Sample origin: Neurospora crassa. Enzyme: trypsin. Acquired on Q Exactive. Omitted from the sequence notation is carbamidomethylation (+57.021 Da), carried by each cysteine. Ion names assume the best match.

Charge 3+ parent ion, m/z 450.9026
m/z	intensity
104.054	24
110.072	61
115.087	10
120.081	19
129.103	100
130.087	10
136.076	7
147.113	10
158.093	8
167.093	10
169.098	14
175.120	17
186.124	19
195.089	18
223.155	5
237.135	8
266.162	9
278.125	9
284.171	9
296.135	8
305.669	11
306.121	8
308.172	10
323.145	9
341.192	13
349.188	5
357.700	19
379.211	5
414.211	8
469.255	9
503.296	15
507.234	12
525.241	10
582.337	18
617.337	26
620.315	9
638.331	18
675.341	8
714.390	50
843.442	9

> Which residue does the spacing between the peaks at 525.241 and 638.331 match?
The two peaks differ by 113.090; this matches leucine or isoleucine (L/I), residue mass 113.084.

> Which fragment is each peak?
147.113	y1
284.171	y2
341.192	y3
469.255	y4
582.337	y5
296.135	b3
525.241	b5
638.331	b6
129.103	y1-H2O
130.087	y1-NH3
266.162	y2-H2O
278.125	b3-H2O
507.234	b5-H2O
620.315	b6-H2O
323.145	internal QGH
104.054	immonium M
110.072	immonium H

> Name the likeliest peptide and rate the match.
TGHTQLMLQGHK, 0.99

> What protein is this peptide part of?
Transcriptional repressor rco-1 (rco-1, P78706), residues 556 to 567.